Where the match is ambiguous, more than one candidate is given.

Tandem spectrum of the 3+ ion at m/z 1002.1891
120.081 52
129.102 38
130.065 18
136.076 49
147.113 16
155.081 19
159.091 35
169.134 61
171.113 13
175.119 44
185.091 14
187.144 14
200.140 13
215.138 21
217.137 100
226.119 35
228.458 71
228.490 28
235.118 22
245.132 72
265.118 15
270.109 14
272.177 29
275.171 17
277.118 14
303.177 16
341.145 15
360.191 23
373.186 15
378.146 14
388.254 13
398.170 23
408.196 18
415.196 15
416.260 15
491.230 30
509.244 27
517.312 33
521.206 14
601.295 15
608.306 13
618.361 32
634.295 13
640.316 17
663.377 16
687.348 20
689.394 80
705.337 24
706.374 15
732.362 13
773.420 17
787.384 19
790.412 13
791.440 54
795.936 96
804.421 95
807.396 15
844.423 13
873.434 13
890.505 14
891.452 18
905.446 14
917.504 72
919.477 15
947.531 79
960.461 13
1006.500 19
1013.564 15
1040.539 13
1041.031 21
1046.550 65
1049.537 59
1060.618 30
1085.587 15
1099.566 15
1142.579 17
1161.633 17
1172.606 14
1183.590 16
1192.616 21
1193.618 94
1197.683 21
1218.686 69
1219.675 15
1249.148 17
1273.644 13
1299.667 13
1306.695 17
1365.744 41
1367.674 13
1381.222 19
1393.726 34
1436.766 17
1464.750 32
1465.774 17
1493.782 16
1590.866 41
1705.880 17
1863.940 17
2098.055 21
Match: IMYTLVSVPHGNDIASLFELDATTLQR
Probability: 99%
Modified residues: none
Elemental formula: C134H214N34O42S
Calculated mass: 3003.5376 Da
Bond coverage: 19 of 26
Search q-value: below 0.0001
Source protein: Inositol 1,4,5-trisphosphate-gated calcium channel ITPR2 (ITPR2, Q14571)
Organism: Homo sapiens
Observed mass: 3003.545 Da
Order not shown by the fragments: I1-M2, L5-V6, S7-V8, P9-H10, G11-I14
Peaks accounted for: 175.119: y1, 303.177: y2, 416.260: y3, 517.312: y4, 618.361: y5, 689.394: y6, 804.421: y7, 917.504: y8, 1046.550: y9, 1193.618: y10, 1306.695: y11, 1393.726: y12, 1464.750: y13, 1863.940: y17, 2098.055: y19, 1049.537: y19++, 1142.579: y21++, 245.132: b2, 408.196: b3, 509.244: b4, 787.384: y7-NH3, 1040.539: y19-H2O++, 1041.031: y19-NH3++, 1183.590: y22-NH3++, 491.230: b4-H2O, 790.412: b7-H2O, 705.337: b13-H2O++, 217.137: a2, 187.144: internal TL-CO, 215.138: internal TL, 235.118: internal PH, 265.118: internal YT, 277.118: internal FE, 521.206: internal PHGND, 634.295: internal PHGNDI, 120.081: Imm-F, 136.076: Imm-Y

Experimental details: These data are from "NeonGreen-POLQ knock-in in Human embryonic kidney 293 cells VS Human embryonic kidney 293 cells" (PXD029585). The biological material was derived from Homo sapiens. The sample: strain: HEK-293T; material: nuclear extract; extract: mNeonGreen-Trap immunoprecipitation. Protease for the digest: trypsin. Acquisition: HCD on Orbitrap Exploris 480.